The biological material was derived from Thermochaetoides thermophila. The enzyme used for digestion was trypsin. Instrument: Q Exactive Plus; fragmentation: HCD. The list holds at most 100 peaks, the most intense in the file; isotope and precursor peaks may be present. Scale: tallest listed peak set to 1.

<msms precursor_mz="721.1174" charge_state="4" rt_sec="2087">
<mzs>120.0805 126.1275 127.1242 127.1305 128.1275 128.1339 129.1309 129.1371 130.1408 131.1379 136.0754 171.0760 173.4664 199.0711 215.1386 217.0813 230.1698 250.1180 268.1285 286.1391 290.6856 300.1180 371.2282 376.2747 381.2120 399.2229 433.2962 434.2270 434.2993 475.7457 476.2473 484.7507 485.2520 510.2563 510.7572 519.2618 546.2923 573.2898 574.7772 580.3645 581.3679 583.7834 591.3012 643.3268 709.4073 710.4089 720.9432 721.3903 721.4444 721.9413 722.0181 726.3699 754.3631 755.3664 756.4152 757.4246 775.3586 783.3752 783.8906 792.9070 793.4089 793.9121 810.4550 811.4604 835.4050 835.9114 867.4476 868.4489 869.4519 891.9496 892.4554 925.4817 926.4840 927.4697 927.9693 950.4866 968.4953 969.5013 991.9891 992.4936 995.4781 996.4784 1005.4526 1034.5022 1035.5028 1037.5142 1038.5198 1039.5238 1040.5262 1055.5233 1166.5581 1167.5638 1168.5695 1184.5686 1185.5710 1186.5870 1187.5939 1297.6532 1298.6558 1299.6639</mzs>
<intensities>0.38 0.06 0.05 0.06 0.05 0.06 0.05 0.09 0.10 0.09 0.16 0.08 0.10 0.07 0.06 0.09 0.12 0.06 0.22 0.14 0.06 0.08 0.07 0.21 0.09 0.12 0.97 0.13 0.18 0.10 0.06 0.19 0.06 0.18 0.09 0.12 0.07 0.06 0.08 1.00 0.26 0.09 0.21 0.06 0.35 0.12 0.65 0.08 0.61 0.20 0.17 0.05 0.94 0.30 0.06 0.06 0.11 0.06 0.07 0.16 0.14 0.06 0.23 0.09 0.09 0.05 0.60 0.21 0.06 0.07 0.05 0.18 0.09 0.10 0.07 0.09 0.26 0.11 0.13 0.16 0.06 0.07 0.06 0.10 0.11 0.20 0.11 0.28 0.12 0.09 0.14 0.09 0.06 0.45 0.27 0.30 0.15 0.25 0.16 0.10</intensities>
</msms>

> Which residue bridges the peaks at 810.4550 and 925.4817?
The spacing comes out at 115.0267. That corresponds to aspartate (D), residue mass 115.0269.

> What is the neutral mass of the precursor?
That works out to 2880.440 Da: (m/z − 1.00728) × 4.

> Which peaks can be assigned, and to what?
imm(F) at 120.0805, reporter at 126.1275, reporter at 127.1242, reporter at 127.1305, reporter at 128.1275, reporter at 128.1339, reporter at 129.1309, reporter at 129.1371, reporter at 130.1408, reporter at 131.1379, imm(Y) at 136.0754, internal SE-H2O at 199.0711, internal LT at 215.1386, internal SE at 217.0813, cleaved tag at 230.1698, internal PST-H2O at 268.1285, internal PST at 286.1391, y3++ at 290.6856, y1+ at 376.2747, internal LPST at 399.2229, y2+ at 433.2962, y2+ iso1 at 434.2993, internal TLFN at 476.2473, internal PSTLF at 546.2923, b3-H2O+ at 573.2898, y3+ at 580.3645, y3+ iso1 at 581.3679, b3+ at 591.3012, y4+ at 709.4073, y4+ iso1 at 710.4089, a4+ at 726.3699, b4+ at 754.3631, b4+ iso1 at 755.3664, y12++ at 792.9070, y12++ iso1 at 793.4089, y12++ iso2 at 793.9121, y5+ at 810.4550, y5+ iso1 at 811.4604, b5+ at 867.4476, b5+ iso1 at 868.4489, b5+ iso2 at 869.4519, y6+ at 925.4817, y6+ iso1 at 926.4840, b6-H2O+ at 950.4866, b6+ at 968.4953, b6+ iso1 at 969.5013, b7-H2O+ at 1037.5142, b7-H2O+ iso1 at 1038.5198, y7+ at 1039.5238, y7+ iso1 at 1040.5262, b7+ at 1055.5233, b8-H2O+ at 1166.5581, b8-H2O+ iso1 at 1167.5638, b8-H2O+ iso2 at 1168.5695, b8+ at 1184.5686, b8+ iso1 at 1185.5710, y8+ at 1186.5870, y8+ iso1 at 1187.5939, b9+ at 1297.6532, b9+ iso1 at 1298.6558, b9+ iso2 at 1299.6639

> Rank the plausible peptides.
[+229.1629]-METYLTSELPSTLFNDTEFGK[+229.1629] (99%)

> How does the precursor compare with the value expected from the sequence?
By calculation the m/z is 721.1200, which means an error of -3.6 ppm.

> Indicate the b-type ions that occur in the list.
b3, b4, b5, b6, b7, b8 and b9.